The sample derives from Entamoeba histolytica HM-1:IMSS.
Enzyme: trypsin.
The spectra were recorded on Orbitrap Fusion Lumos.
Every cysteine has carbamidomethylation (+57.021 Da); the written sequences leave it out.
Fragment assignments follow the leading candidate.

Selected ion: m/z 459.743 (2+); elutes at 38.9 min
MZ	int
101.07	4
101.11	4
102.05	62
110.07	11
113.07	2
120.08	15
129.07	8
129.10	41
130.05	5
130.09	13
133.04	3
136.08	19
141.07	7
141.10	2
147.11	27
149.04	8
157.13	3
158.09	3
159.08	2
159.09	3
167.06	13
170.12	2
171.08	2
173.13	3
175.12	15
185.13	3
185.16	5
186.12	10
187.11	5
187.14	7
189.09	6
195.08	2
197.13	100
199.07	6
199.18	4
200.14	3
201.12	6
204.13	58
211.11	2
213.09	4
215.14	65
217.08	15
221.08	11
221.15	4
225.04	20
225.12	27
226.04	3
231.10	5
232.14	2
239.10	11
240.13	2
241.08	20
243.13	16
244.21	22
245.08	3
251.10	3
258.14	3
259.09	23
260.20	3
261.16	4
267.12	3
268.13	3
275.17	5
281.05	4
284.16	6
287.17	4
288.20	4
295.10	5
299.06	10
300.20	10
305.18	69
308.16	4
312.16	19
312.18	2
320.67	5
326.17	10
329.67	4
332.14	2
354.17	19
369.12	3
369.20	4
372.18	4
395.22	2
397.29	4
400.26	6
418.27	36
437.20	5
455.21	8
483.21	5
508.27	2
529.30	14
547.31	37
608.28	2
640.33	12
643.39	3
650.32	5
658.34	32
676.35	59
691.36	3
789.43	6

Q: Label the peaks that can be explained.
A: 101.11 [immonium K], 102.05 [a1], 129.10 [y1-H2O], 130.09 [y1-NH3], 141.07 [internal-TG-H2O], 147.11 [y1], 159.08 [internal-TG], 186.12 [y2-H2O], 187.11 [y2-NH3], 201.12 [y4-NH3²⁺], 204.13 [y2], 215.14 [a2], 225.12 [b2-H2O], 231.10 [internal-EE-CO], 241.08 [internal-EE-H2O], 243.13 [b2], 259.09 [internal-EE], 287.17 [y3-H2O], 305.18 [y3], 329.67 [y6-H2O²⁺], 354.17 [b3-H2O], 372.18 [b3], 395.22 [y7²⁺], 400.26 [y4-H2O], 418.27 [y4], 483.21 [b4-H2O], 529.30 [y5-H2O], 547.31 [y5], 658.34 [y6-H2O], 676.35 [y6], 789.43 [y7]

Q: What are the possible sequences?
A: ELEELTGK (99%)

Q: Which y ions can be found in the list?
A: y1, y2, y3, y4, y5, y6 and y7.

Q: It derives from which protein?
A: isoleucine--tRNA ligase (EHI_177660, C4LY19), residues 485 to 492.